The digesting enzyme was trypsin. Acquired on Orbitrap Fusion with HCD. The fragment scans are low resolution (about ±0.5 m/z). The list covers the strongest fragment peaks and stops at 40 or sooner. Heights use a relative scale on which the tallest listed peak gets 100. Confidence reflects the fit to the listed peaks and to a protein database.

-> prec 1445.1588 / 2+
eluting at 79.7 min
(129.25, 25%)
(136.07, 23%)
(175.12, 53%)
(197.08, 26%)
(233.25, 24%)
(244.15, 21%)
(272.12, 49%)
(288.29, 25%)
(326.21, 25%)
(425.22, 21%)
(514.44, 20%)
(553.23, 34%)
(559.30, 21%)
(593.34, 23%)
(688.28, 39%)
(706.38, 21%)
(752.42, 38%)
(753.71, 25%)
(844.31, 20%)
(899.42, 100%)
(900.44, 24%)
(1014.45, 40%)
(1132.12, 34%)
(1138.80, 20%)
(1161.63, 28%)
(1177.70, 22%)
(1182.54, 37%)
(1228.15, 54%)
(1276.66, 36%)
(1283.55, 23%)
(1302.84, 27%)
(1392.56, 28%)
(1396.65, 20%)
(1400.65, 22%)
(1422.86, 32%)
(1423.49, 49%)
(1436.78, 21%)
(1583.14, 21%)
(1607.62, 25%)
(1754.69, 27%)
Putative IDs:
1. GDVYTGLQAETFSEDDFDFAQQHLR (0.99)
Modifications: none | Molecular formula: C127H181N33O45 | Calculated mass: 2888.2889 Da | Precursor error: +4.9 ppm | Explained intensity: 57% | Precursor neutral mass: 2888.303 Da | Order taken from the database: G1-V3, Q8-T11, S13-D15, A20-Q21
Fragment annotation:
(129.25, 25%) <?>
(136.07, 23%) <Y immonium>
(175.12, 53%) <y1>
(197.08, 26%) <?>
(233.25, 24%) <?>
(244.15, 21%) <a3>
(272.12, 49%) <b3>
(288.29, 25%) <y2>
(326.21, 25%) <?>
(425.22, 21%) <y3>
(514.44, 20%) <?>
(553.23, 34%) <y4>
(559.30, 21%) <?>
(593.34, 23%) <b6>
(688.28, 39%) <b7-H2O>
(706.38, 21%) <b7>
(752.42, 38%) <y6>
(753.71, 25%) <?>
(844.31, 20%) <?>
(899.42, 100%) <y7>
(900.44, 24%) <y7 iso1>
(1014.45, 40%) <y8>
(1132.12, 34%) <?>
(1138.80, 20%) <?>
(1161.63, 28%) <y9>
(1177.70, 22%) <y20++>
(1182.54, 37%) <?>
(1228.15, 54%) <y21++>
(1276.66, 36%) <y10>
(1283.55, 23%) <?>
(1302.84, 27%) <?>
(1392.56, 28%) <?>
(1396.65, 20%) <?>
(1400.65, 22%) <?>
(1422.86, 32%) <?>
(1423.49, 49%) <?>
(1436.78, 21%) <?>
(1583.14, 21%) <?>
(1607.62, 25%) <y13>
(1754.69, 27%) <y14>